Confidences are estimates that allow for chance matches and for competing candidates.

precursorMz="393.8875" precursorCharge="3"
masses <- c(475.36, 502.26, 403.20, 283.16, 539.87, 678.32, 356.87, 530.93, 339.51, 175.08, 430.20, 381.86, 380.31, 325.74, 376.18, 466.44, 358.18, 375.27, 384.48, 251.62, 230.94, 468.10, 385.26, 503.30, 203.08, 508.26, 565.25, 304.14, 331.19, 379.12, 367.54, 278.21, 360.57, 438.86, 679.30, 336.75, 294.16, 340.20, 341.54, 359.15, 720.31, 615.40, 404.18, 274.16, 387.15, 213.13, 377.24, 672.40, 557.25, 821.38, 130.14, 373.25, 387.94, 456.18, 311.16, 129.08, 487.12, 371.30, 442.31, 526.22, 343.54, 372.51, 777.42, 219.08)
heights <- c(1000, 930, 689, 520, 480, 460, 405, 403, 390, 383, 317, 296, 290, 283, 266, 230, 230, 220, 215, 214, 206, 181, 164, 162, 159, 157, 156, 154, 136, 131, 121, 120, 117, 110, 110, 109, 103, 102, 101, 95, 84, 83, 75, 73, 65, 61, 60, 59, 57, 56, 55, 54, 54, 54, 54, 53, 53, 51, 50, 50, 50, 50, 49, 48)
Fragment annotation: y(1)+ at 175.08; y(2)+ at 304.14; y(3)+ at 403.20; y(4)+ at 502.26; y(4)++ at 251.62; y(5)+ at 615.40; y(6)++ at 356.87; b(5)+ at 468.10; b(6)+ at 565.25; b(6)++ at 283.16; b(7)+ at 678.32; b(7)++ at 339.51; b(8)+ at 777.42; b(9)++ at 438.86; b(6)-H2O++ at 274.16; b(8)-H2O++ at 380.31; y(3)+ isotope at 404.18; b(7)+ isotope at 679.30
Likeliest peptide: SHGSVPIVVER (prob. 0.99)
Modified residues: none; Molecular formula: C51H86N16O16; Theoretical neutral mass: 1178.6408 Da; Error: -0.1 ppm; Matched intensity: 43%; Neutral mass: 1178.641 Da; Residues the ladder does not order: S1-V5

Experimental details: Sample from Mycobacterium tuberculosis variant bovis BCG. Experimental condition: strain: BCG; material: membrane vesicles; extract: SDS-PAGE in-gel tryptic digest. Digestion: trypsin. Run on LTQ Orbitrap Velos Pro. Fragment masses are of low resolution, good to about 0.5 m/z.